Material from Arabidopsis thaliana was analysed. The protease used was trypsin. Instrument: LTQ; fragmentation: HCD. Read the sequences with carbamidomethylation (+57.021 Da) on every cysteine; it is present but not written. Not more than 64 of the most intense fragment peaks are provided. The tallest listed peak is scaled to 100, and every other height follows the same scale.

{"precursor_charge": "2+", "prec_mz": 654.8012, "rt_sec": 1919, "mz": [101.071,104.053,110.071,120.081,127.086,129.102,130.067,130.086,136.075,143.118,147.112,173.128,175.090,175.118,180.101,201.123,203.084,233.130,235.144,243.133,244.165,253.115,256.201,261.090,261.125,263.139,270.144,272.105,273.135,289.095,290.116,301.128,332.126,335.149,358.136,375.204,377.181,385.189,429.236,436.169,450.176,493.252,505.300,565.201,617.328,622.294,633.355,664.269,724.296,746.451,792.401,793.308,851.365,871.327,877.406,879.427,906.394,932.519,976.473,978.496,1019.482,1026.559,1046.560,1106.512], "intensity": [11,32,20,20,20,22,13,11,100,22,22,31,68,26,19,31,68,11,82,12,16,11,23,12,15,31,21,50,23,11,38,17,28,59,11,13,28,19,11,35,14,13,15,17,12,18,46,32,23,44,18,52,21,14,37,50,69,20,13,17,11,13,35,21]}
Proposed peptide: MASILEVDDCR
Reliability: 0.99
Alternatives: n/a
Chemical formula: C52H89N15O20S2 | Theoretical neutral mass: 1307.5850 Da | Precursor error: +2.2 ppm | Matched intensity: 33% | Bonds covered: 9 of 10 | Cleavage: one end was not made by the enzyme | Order taken from the database: M1-A2
Fragment matches:
m/z 104.053: imm(M)
m/z 175.090: a2
m/z 175.118: y1
m/z 203.084: b2
m/z 272.105: b3-H2O
m/z 290.116: b3
m/z 335.149: y2
m/z 385.189: b4-H2O
m/z 450.176: y3
m/z 565.201: y4
m/z 664.269: y5
m/z 793.308: y6
m/z 906.394: y7
m/z 1019.482: y8
m/z 1106.512: y9